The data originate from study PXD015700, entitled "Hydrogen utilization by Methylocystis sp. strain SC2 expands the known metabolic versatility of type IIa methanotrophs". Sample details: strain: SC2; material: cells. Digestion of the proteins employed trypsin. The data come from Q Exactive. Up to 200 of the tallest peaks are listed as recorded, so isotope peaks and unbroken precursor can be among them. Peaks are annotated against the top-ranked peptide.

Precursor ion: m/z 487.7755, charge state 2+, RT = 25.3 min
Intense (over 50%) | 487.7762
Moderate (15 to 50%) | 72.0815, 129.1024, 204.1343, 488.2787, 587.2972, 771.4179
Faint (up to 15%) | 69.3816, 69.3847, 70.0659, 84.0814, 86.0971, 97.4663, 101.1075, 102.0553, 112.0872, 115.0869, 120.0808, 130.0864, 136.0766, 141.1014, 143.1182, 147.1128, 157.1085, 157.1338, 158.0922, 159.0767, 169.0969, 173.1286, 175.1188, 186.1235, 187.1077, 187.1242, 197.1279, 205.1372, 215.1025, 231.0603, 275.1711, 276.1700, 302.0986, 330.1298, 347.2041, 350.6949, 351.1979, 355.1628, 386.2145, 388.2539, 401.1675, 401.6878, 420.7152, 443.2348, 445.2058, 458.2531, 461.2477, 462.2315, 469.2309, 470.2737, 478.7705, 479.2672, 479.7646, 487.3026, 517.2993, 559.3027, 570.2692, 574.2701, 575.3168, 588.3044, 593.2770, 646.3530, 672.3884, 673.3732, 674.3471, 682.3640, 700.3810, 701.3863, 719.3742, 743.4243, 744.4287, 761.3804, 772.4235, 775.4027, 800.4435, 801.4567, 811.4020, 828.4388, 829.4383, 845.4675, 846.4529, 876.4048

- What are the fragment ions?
  147.1128 -> y1 +K, 204.1343 -> y2 +G, 275.1711 -> y3 +A, 388.2539 -> y4 +L, 517.2993 -> y5 +E, 719.3742 -> y7 +MA, 458.2531 -> b4, 587.2972 -> b5 +E, 700.3810 -> b6 +L, 350.6949 -> b6^2, 771.4179 -> b7 +A, 386.2145 -> b7^2, 828.4388 -> b8 +G, 129.1024 -> y1-H2O, 130.0864 -> y1-NH3, 186.1235 -> y2-H2O, 187.1077 -> y2-NH3, 570.2692 -> b5-NH3, 682.3640 -> b6-H2O, 559.3027 -> a5, 672.3884 -> a6, 743.4243 -> a7, 800.4435 -> a8, 478.7705 -> parent-H2O^2, 479.2672 -> parent-NH3^2, 487.7762 -> parent^2, 72.0815 -> Imm-V, 84.0814 -> Imm-K-NH3, 86.0971 -> Imm-L/I, 101.1075 -> Imm-K, 102.0553 -> Imm-E, 112.0872 -> Imm-R-NH3, 205.1372 -> y2 iso1, 351.1979 -> b6^2 iso1, 479.7646 -> parent-NH3^2 iso1, 488.2787 -> parent^2 iso1, 588.3044 -> b5 iso1, 701.3863 -> b6 iso1, 744.4287 -> a7 iso1, 772.4235 -> b7 iso1, 829.4383 -> b8 iso1

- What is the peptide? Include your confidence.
  RVMAELAGK (confident)

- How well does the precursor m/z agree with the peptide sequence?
  The expected m/z is 487.7762, making the error -1.5 ppm.

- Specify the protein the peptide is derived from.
  Pyruvate dehydrogenase E1 component subunit alpha (pdhA, A0A3G8M3V7, Methylocystis rosea), residues 95 to 103.